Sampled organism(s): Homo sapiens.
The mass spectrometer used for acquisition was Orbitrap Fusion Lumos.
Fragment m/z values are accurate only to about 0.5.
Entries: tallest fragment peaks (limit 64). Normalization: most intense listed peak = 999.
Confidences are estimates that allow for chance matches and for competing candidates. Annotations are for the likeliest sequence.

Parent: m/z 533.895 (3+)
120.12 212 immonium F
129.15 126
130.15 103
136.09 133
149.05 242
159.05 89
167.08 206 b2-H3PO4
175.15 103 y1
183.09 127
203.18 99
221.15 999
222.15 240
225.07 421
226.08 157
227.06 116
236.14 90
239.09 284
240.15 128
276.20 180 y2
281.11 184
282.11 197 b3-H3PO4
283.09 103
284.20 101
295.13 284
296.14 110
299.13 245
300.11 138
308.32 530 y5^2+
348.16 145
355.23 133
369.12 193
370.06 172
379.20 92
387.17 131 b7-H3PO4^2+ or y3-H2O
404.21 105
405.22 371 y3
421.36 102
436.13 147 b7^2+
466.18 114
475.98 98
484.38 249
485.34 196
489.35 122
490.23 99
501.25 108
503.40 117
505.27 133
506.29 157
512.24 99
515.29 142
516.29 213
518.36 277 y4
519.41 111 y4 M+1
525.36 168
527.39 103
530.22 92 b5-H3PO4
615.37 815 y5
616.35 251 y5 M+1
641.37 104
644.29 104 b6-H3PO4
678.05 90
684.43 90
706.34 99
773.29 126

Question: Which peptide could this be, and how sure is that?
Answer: S(ph)PDFTNENPLETR (confidence 0.85); or SPDFT(ph)NENPLETR (confidence 0.10)
The site of the modification is ambiguous.

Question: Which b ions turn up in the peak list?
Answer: b7.

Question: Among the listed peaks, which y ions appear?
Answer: y1, y2, y3, y4 and y5.

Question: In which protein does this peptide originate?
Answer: Sodium/potassium-transporting ATPase subunit alpha-1 (ATP1A1, P05023), residues 228 to 240.